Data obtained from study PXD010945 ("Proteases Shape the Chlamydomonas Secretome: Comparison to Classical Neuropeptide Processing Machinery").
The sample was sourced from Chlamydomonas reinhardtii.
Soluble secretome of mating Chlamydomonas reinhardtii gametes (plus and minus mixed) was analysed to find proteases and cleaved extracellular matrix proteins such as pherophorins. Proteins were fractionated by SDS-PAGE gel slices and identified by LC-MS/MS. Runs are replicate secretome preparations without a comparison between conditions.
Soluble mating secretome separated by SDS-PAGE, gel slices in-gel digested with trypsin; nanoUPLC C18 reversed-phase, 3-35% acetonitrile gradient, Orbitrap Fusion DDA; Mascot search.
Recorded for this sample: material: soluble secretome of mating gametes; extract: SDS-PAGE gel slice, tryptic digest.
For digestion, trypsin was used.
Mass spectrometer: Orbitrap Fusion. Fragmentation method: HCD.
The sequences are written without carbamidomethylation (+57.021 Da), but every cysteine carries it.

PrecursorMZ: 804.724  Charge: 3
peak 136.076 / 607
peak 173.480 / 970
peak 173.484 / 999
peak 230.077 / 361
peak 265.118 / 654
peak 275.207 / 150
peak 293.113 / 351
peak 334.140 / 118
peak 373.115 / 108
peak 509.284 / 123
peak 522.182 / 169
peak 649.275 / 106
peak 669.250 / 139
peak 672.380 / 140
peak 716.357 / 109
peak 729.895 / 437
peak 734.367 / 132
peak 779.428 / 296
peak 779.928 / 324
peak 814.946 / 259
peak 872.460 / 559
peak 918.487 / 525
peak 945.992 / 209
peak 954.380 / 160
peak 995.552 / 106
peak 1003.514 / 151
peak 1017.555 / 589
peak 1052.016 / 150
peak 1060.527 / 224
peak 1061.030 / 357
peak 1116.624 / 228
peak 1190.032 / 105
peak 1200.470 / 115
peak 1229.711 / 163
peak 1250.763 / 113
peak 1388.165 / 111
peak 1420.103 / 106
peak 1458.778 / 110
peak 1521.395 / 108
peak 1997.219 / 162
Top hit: YEDNFDAVN(deam)NLVVIAQDTDKK
Probability: 90%
Also possible: YEDNFDAVNN(deam)LVVIAQDTDKK [10%]
Chemical formula: C105H162N26O39 | Backbone bonds with an ion: 13 of 20 | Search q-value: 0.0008 | Source protein: Oxygen-evolving enhancer protein 2, chloroplastic (PSBP, P11471) | Position in protein: 106-126 | Species: Chlamydomonas reinhardtii
Matched peaks under the best match: 275.207 -> y2+, 734.367 -> y6+, 918.487 -> y8+, 1017.555 -> y9+, 509.284 -> y9++, 1116.624 -> y10+, 1229.711 -> y11+, 672.380 -> y12++, 1458.778 -> y13+, 729.895 -> y13++, 779.428 -> y14++, 814.946 -> y15++, 872.460 -> y16++, 945.992 -> y17++, 1060.527 -> y19++, 293.113 -> b2+, 522.182 -> b4+, 669.250 -> b5+, 954.380 -> b8+, 716.357 -> y6-H2O+, 1052.016 -> y19-NH3++, 265.118 -> a2+, 230.077 -> internal DN, 334.140 -> internal FDA, 136.076 -> imm Y, 779.928 -> y14++ isotope, 1061.030 -> y19++ isotope